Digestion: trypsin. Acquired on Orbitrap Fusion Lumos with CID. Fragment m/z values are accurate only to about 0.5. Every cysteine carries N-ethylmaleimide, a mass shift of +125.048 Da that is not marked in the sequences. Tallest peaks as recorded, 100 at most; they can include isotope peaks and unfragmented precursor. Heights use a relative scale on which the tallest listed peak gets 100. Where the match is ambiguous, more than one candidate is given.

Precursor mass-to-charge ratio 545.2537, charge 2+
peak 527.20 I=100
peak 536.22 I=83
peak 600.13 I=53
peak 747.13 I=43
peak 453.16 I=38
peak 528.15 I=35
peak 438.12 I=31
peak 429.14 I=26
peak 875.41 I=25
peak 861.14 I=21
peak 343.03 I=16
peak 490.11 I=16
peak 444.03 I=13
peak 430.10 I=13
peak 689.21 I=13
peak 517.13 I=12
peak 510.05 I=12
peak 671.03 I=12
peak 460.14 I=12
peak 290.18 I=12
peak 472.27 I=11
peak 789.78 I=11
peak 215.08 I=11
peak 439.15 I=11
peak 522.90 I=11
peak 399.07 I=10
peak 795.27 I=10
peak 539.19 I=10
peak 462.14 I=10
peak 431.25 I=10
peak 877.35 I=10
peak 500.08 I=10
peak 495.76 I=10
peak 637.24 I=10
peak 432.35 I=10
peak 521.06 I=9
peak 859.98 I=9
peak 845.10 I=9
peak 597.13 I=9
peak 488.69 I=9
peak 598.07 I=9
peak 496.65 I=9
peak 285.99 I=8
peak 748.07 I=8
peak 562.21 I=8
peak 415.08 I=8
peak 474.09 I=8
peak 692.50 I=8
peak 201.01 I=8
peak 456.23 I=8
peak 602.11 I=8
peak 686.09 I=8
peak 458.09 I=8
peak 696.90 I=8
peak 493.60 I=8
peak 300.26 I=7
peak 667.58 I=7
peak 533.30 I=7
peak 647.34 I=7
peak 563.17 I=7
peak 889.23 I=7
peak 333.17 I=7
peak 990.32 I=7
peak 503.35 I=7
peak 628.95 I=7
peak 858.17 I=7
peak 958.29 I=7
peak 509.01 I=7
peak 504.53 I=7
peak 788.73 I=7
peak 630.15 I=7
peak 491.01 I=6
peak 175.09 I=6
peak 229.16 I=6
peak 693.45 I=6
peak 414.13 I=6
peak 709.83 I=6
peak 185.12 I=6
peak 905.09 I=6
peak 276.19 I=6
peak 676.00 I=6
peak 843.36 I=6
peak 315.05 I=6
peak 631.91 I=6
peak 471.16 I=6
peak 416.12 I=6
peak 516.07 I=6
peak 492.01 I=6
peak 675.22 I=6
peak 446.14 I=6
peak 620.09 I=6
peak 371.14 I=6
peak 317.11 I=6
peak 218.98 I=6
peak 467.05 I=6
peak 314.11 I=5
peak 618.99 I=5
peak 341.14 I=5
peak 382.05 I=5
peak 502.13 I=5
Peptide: VDQFFYDR (0.99)
Chemical formula: C51H68N12O15
Monoisotopic mass: 1088.4927 Da
Mass error: +0.1 ppm
Explained intensity: 33%
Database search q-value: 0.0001
Stretches of unproven order: none
Assigned peaks: 175.09 y1, 290.18 y2, 453.16 y3, 600.13 y4, 747.13 y5, 875.41 y6, 438.12 y6^2+, 990.32 y7, 495.76 y7^2+, 215.08 b2, 343.03 b3, 490.11 b4, 637.24 b5, 472.27 b4-H2O, 315.05 a3, 536.22 p-H2O^2+, 491.01 b4 13C, 748.07 y5 13C